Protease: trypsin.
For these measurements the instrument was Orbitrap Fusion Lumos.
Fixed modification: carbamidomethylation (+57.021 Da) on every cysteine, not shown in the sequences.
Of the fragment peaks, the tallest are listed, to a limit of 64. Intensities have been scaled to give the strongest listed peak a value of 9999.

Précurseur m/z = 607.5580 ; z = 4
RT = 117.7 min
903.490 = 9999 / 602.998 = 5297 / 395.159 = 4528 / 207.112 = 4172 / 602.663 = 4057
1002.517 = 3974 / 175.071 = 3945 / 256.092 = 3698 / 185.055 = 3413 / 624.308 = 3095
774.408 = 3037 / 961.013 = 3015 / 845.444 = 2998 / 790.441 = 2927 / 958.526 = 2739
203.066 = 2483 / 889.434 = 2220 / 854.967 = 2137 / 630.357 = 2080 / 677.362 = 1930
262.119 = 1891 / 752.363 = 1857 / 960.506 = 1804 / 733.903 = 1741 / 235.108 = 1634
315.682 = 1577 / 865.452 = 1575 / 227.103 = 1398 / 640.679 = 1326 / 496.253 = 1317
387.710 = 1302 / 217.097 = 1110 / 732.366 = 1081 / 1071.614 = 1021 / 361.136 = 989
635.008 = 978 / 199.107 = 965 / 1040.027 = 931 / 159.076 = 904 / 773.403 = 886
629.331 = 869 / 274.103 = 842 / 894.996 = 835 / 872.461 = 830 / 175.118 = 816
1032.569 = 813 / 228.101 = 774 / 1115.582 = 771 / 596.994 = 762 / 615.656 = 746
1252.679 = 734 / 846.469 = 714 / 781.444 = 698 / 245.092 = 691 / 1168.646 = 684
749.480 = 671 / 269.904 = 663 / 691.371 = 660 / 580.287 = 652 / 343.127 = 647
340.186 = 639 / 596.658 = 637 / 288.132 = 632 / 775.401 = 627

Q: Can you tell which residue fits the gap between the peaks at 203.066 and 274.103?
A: A difference of 71.037 is observed; it matches alanine (A), residue mass 71.037.

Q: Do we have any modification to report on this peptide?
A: No, there is none to report.

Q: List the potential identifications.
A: DSASFNPELLTHILDGSPEKTR 99%

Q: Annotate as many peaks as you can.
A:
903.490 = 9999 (y16 2+) / 602.998 = 5297 (y16 3+ isotope) / 395.159 = 4528 (unassigned) / 207.112 = 4172 (int(SF-CO)) / 602.663 = 4057 (y16 3+)
1002.517 = 3974 (y9) / 175.071 = 3945 (a2) / 256.092 = 3698 (b3-H2O) / 185.055 = 3413 (b2-H2O) / 624.308 = 3095 (unassigned)
774.408 = 3037 (y7) / 961.013 = 3015 (y17 2+ isotope) / 845.444 = 2998 (unassigned) / 790.441 = 2927 (y14 2+) / 958.526 = 2739 (unassigned)
203.066 = 2483 (b2) / 889.434 = 2220 (y8) / 854.967 = 2137 (y15 2+) / 630.357 = 2080 (y5) / 677.362 = 1930 (y12 2+)
262.119 = 1891 (int(FN)) / 752.363 = 1857 (unassigned) / 960.506 = 1804 (y17 2+) / 733.903 = 1741 (y13 2+) / 235.108 = 1634 (int(SF))
315.682 = 1577 (y5 2+) / 865.452 = 1575 (unassigned) / 227.103 = 1398 (int(PE)) / 640.679 = 1326 (y17 3+) / 496.253 = 1317 (unassigned)
387.710 = 1302 (y7 2+) / 217.097 = 1110 (int(SF-H2O)) / 732.366 = 1081 (unassigned) / 1071.614 = 1021 (unassigned) / 361.136 = 989 (b4)
635.008 = 978 (unassigned) / 199.107 = 965 (int(PE-CO)) / 1040.027 = 931 (unassigned) / 159.076 = 904 (int(SA)) / 773.403 = 886 (unassigned)
629.331 = 869 (unassigned) / 274.103 = 842 (b3) / 894.996 = 835 (unassigned) / 872.461 = 830 (unassigned) / 175.118 = 816 (y1)
1032.569 = 813 (unassigned) / 228.101 = 774 (unassigned) / 1115.582 = 771 (unassigned) / 596.994 = 762 (unassigned) / 615.656 = 746 (unassigned)
1252.679 = 734 (y11) / 846.469 = 714 (unassigned) / 781.444 = 698 (y14-H2O 2+) / 245.092 = 691 (unassigned) / 1168.646 = 684 (unassigned)
749.480 = 671 (unassigned) / 269.904 = 663 (unassigned) / 691.371 = 660 (unassigned) / 580.287 = 652 (unassigned) / 343.127 = 647 (b4-H2O)
340.186 = 639 (int(PEL)) / 596.658 = 637 (unassigned) / 288.132 = 632 (unassigned) / 775.401 = 627 (unassigned)
Another precursor seems to contribute: KLEMTELLLQQFSSR (3+), giving 496.253 [y4], 624.308 [y5], 752.363 [y6], 845.444 [b7], 865.452 [y7], 958.526 [b8], 1071.614 [b9]